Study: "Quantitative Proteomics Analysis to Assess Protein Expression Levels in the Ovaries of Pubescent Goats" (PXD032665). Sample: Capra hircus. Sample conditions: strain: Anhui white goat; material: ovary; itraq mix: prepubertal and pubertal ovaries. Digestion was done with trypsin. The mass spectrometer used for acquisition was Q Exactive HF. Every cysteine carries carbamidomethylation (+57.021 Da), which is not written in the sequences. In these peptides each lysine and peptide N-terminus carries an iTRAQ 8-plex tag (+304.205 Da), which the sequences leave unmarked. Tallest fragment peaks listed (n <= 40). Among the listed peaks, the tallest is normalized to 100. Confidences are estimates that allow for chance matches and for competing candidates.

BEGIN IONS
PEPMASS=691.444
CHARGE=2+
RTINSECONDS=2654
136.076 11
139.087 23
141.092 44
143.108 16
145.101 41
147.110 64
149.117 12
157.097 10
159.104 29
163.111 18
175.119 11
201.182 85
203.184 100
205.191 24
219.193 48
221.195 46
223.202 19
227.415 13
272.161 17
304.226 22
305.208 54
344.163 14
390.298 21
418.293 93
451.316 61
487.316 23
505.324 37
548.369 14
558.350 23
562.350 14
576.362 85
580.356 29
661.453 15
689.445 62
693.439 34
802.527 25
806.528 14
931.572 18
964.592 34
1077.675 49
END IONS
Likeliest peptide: ISALLEK [more likely than not] or ISAIIEK [less likely]
I/L variants: identical fragment masses.
Measured neutral mass: 1380.873 Da
Fragment annotation (top candidate): 272.161 (internal SAL); 305.208 (tag ion); 390.298 (a1); 418.293 (b1); 451.316 (y1); 487.316 (b2-H2O); 505.324 (b2); 548.369 (a3); 558.350 (b3-H2O); 562.350 (y2-H2O); 576.362 (b3); 580.356 (y2); 661.453 (a4); 689.445 (b4); 693.439 (y3); 802.527 (b5); 806.528 (y4); 931.572 (b6); 964.592 (y6)